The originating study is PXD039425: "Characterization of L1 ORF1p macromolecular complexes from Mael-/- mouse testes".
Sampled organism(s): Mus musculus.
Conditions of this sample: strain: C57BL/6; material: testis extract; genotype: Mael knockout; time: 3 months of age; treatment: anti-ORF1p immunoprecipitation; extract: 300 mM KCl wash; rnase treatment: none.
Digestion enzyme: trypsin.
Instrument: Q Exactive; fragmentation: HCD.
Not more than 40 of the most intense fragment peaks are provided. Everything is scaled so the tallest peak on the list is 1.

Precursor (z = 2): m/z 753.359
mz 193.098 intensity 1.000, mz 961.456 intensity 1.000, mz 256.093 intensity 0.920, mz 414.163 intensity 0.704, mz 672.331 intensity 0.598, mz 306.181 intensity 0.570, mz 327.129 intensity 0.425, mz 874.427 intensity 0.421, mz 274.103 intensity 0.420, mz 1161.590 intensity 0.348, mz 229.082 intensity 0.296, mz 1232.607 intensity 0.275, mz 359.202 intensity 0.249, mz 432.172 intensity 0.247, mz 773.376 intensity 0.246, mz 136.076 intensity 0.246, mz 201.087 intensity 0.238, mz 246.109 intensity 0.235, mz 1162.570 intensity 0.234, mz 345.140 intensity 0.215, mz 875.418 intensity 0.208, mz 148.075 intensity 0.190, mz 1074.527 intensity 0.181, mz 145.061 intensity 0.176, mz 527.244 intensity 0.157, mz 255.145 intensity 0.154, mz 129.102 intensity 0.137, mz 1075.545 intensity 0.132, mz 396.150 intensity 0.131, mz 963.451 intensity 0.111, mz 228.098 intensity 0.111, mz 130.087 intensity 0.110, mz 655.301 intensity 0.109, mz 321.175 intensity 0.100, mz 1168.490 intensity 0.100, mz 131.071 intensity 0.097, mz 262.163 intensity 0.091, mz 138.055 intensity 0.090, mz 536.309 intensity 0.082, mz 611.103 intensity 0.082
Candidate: (cam)-DTASLSTTPSESPR
Estimated confidence: 70%
Measured neutral mass: 1504.703 Da
Fragment ions:
| m/z | ion |
|---|---|
| 961.46 | y9 |
| 256.09 | b2-H2O |
| 414.16 | b4-H2O |
| 672.33 | y6 |
| 327.13 | b3-H2O |
| 874.43 | y8 |
| 274.10 | b2 |
| 1232.61 | y12 |
| 359.20 | y3 |
| 432.17 | b4 |
| 773.38 | y7 |
| 246.11 | a2 |
| 345.14 | b3 |
| 1074.53 | y10 |
| 145.06 | a1 |
| 527.24 | b5-H2O |
| 255.15 | y2-NH3 |
| 655.30 | y6-NH3 |